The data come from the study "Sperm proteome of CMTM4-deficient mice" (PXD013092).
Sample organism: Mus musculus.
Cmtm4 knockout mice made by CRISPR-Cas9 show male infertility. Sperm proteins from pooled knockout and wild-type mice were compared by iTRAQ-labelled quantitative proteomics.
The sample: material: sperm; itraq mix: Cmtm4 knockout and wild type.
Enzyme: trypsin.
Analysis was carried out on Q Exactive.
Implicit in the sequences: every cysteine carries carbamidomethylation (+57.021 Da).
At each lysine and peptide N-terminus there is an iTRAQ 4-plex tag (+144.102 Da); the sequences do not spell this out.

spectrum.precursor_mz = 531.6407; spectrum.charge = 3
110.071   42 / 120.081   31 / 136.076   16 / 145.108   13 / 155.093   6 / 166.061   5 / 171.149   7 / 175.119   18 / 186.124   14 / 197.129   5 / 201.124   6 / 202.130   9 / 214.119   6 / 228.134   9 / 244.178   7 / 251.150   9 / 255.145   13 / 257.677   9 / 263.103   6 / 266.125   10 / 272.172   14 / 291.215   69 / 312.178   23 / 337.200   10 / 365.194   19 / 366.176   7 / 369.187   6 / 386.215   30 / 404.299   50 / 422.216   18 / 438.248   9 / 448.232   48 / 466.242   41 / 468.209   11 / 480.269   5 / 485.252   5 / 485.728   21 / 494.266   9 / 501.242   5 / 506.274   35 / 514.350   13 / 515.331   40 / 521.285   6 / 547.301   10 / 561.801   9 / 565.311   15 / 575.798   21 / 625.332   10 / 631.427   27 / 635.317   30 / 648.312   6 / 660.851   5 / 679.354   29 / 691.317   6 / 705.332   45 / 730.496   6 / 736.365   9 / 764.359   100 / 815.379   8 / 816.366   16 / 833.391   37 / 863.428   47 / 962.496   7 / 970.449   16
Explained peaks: {"291.22": "y1", "404.30": "y2", "631.43": "y4", "730.50": "y5", "244.18": "b1", "506.27": "b3", "635.32": "b4", "764.36": "b5", "863.43": "b6", "962.50": "b7", "514.35": "y3-18", "515.33": "y3-17", "736.37": "a5", "120.08": "immonium F", "145.11": "cleaved tag"}
Shortlist:
  VFDEEVVVQIK - near certain, 99%
Molecular formula: C68[13C]6H121N15[15N]2O21
Monoisotopic mass: 1591.9065 Da
Bonds covered: 8 of 10
Source protein: Radial spoke head protein 9 homolog (Rsph9, Q9D9V4)
Taxon: Mus musculus
Measured neutral mass: 1591.900 Da